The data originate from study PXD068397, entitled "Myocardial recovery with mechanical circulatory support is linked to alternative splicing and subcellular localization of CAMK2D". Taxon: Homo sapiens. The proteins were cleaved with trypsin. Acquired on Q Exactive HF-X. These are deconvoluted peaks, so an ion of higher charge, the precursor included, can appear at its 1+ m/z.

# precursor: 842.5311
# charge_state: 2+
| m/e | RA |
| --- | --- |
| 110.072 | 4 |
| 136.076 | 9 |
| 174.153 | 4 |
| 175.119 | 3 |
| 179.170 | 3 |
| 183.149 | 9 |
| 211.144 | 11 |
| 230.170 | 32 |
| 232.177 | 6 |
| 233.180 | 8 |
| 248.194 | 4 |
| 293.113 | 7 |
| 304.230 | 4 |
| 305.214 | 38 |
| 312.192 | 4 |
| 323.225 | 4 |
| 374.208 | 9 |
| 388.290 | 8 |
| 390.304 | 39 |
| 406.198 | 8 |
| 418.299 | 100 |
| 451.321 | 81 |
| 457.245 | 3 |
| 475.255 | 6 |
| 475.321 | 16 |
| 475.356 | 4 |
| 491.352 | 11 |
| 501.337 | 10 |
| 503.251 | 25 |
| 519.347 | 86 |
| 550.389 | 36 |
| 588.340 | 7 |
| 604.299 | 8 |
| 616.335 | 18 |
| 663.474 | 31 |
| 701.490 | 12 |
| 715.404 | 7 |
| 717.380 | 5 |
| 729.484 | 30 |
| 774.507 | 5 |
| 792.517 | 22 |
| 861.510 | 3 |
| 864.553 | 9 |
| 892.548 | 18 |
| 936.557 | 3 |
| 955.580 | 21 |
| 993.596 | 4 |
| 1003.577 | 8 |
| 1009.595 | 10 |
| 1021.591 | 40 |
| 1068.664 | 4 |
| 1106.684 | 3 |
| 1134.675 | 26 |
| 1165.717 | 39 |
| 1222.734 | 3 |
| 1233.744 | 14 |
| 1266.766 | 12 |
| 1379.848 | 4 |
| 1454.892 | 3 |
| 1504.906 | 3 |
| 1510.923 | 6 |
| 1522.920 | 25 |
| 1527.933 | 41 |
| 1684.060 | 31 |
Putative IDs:
1) (+304.21)-LTPLYELVK(+304.21) (prob. 0.99)
Bond coverage: 8 of 8; Protein match: Complement component C7 (C7, P10643); Position in protein: 421-429; Protein's organism: Homo sapiens; Residues whose order the peaks leave open: none
What each peak is:
| m/z | ion |
|---|---|
| 136.076 | imm. Y |
| 183.149 | int PL-CO |
| 211.144 | int PL |
| 293.113 | int YE |
| 305.214 | intact tag |
| 312.192 | int TPL |
| 374.208 | int PLY |
| 390.304 | a1 |
| 406.198 | int LYE |
| 418.299 | b1 |
| 451.321 | y1 |
| 475.255 | int TPLY |
| 491.352 | a2 |
| 501.337 | b2-H2O |
| 503.251 | int PLYE |
| 519.347 | b2 |
| 550.389 | y2 |
| 616.335 | int PLYEL |
| 663.474 | y3 |
| 701.490 | a4 |
| 715.404 | int PLYELV |
| 729.484 | b4 |
| 774.507 | y4-H2O |
| 792.517 | y4 |
| 864.553 | a5 |
| 892.548 | b5 |
| 955.580 | y5 |
| 993.596 | a6 |
| 1003.577 | b6-H2O |
| 1021.591 | b6 |
| 1068.664 | y6 |
| 1106.684 | a7 |
| 1134.675 | b7 |
| 1165.717 | y7 |
| 1233.744 | b8 |
| 1266.766 | y8 |
| 1684.060 | precursor |